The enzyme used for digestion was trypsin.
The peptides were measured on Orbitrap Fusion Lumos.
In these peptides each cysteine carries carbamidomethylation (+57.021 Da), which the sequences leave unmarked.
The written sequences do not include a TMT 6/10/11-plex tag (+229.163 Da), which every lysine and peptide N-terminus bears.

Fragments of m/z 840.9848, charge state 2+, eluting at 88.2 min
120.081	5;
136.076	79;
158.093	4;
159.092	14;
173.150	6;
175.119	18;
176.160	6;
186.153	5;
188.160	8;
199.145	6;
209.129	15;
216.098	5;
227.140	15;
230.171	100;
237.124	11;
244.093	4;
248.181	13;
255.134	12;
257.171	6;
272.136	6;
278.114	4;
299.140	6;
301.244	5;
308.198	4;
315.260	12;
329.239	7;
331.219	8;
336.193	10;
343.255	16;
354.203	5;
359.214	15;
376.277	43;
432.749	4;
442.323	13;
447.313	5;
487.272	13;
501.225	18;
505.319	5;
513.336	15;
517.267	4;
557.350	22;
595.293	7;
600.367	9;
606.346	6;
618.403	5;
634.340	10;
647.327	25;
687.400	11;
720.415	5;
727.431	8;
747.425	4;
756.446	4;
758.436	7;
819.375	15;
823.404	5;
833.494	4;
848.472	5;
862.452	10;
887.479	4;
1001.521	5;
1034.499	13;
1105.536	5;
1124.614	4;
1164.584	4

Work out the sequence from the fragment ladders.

Precursor m/z 840.9848 at 2+ works out to 1679.955 Da neutral mass.

We read the y series from the C-terminus, starting from water plus a proton (19.018):
y1 376.277: +357.259 = K(+229.16)
y2 505.319: +129.042 = E
y3 618.403: +113.084 = L/I
y5 833.494: +215.091 = maybe N + T, or Q + S; order not shown
y7 1124.614: +291.120 = maybe Q + Y; order not shown
From the last y ion to the intact peptide (MH+): 556.35 = an unresolved gap

The b ions, taken from the N-terminus, build up from a proton (1.007):
b1 343.255: +342.248 = L/I with the terminal +229.16
b2 442.323: +99.068 = V
b3 557.350: +115.027 = D
b4 720.415: +163.065 = Y
b5 848.472: +128.057 = Q

These steps get as far as LVDYQ[215.091 Da]LEK, leaving the gaps open. Any L could be I.

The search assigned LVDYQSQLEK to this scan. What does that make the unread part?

215.091 = SQ (calculated 215.091)
Its calculated mass is 1679.950 Da, and the precursor gives 1679.955.

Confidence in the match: near certain
Ions assigned: 136.076 [Y immonium]; 230.171 [whole tag]; 315.260 [a1]; 343.255 [b1]; 376.277 [y1]; 442.323 [b2]; 505.319 [y2]; 557.350 [b3]; 618.403 [y3]; 720.415 [b4]; 833.494 [y5]; 848.472 [b5]; 1124.614 [y7]
Probable co-eluting peptide: EQFLDGDAWTNR [z=2] - 175.119 [y1]; 487.272 [b2]; 634.340 [b3]; 647.327 [y5]; 747.425 [b4]; 819.375 [y7]; 862.452 [b5]; 1034.499 [b7]; 1105.536 [b8]